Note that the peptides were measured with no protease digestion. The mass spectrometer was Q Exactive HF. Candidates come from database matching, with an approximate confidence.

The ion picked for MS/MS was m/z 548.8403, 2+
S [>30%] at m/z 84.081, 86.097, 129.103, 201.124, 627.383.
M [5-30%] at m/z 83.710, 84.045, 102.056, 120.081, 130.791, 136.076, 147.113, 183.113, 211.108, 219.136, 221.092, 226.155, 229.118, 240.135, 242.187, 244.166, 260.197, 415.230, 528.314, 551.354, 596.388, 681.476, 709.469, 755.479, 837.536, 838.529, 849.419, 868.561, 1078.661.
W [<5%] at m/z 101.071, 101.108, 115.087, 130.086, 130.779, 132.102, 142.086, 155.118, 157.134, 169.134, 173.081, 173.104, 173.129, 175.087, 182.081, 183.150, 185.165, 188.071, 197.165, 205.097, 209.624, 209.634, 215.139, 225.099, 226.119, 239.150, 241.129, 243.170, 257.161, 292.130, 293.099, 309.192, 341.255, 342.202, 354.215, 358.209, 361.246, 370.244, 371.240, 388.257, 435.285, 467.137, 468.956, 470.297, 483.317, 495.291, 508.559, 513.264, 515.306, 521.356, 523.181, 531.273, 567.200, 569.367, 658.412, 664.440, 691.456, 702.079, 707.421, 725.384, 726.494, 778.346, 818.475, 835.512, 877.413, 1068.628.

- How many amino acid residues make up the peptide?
  Peptide length = 10 residues.

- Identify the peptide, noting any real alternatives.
  EVLKVLGNPK - 99%

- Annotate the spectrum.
  imm. E-H2O = 84.045 | imm. K-NH3 = 84.081 | imm. L/I = 86.097 | imm. K = 101.108 | a1 = 102.056 | y1-H2O = 129.103 | y1-NH3 = 130.086 | y1 = 147.113 | a2 = 201.124 | b2-H2O = 211.108 | y2-H2O = 226.155 | b2 = 229.118 | y2 = 244.166 | int VLK = 341.255 | b3 = 342.202 | y3 = 358.209 | y4 = 415.230 | b4 = 470.297 | y5 = 528.314 | b5-H2O = 551.354 | b5 = 569.367 | y6 = 627.383 | b6-H2O = 664.440 | y7 = 755.479 | y8 = 868.561

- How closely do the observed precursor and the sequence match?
  The calculated m/z is 548.8399, so the error is +0.8 ppm.

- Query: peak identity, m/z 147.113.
  The peak at m/z 147.113 belongs to y1, i.e. the last residue (K), charge 1+.